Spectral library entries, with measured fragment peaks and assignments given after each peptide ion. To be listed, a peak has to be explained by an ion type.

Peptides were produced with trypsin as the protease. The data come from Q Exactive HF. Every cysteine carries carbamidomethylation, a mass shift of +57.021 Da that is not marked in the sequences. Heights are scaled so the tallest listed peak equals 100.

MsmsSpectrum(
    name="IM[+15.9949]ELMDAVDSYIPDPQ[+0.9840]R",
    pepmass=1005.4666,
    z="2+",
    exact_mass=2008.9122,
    mass_to_charge=np.array([175.12, 183.15, 211.14, 261.13, 277.08, 384.18, 390.17, 401.21, 503.25, 613.29, 726.37, 1091.50, 1092.51, 1190.56, 1261.60, 1376.63, 1377.61, 1507.66, 1620.73]),
    abundance=np.array([16, 4, 5, 23, 6, 4, 38, 100, 4, 38, 8, 24, 7, 5, 15, 16, 9, 19, 6]),
    ion=["y1", "int IP-CO", "int IP", "b2", "int M[+15.9949]E", "y3-NH3", "b3", "y3", "b4", "y5", "y6", "y9", "y9 M+1", "y10", "y11", "y12", "y12 M+1", "y13", "y14"]
)
Confidence in the match: confident, 98%